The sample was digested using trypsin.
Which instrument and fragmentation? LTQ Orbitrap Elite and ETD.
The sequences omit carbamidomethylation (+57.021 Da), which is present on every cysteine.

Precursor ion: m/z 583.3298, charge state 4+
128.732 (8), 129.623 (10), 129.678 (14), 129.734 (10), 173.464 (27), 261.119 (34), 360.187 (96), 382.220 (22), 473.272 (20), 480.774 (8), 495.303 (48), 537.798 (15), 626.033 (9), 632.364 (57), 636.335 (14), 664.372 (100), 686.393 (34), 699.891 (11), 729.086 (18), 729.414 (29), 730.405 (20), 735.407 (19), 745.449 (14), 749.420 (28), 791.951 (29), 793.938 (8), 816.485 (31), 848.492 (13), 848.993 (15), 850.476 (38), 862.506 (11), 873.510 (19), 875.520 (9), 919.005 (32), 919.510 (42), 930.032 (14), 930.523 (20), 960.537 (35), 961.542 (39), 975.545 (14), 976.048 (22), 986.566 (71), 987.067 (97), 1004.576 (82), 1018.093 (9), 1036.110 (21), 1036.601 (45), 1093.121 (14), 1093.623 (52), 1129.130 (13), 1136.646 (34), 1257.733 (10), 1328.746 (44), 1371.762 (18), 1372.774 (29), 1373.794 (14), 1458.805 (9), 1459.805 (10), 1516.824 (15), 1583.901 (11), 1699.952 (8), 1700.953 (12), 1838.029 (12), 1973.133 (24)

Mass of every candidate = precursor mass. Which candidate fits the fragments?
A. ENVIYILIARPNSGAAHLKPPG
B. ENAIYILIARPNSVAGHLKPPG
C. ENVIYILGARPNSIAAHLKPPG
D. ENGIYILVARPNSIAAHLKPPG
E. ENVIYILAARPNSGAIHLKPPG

E. c and z ion matches: 22 for A, 14 for B, 23 for C, 13 for D and 36 for E.

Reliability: 99%
Annotation:
  261.119 c2
  360.187 c3
  382.220 z4
  473.272 c4
  480.774 z10(2+)
  495.303 z5
  537.798 z11(2+)
  632.364 z6
  636.335 c5
  664.372 z13(2+)
  686.393 c12(2+)
  699.891 z14(2+)
  729.086 z21(3+)
  729.414 z21(3+) M+1
  735.407 z15(2+)
  745.449 z7
  749.420 c6
  791.951 z16(2+)
  793.938 c15(2+)
  816.485 z8
  848.492 z17(2+)
  848.993 z17(2+) M+1
  850.476 c16(2+)
  862.506 c7
  873.510 z9
  919.005 c17(2+)
  919.510 c17(2+) M+1
  930.032 z18(2+)
  960.537 z10
  961.542 z10+H
  975.545 c18(2+)
  976.048 c18(2+) M+1
  986.566 z19(2+)
  987.067 z19(2+) M+1
  1004.576 c9
  1036.110 z20(2+)
  1093.121 z21(2+)
  1136.646 c21(2+)
  1257.733 c11
  1328.746 z13+H
  1371.762 c12
  1372.774 c12 M+1
  1458.805 c13
  1459.805 c13 M+1
  1583.901 z16+H
  1699.952 c16
  1700.953 c16 M+1
  1973.133 z19+H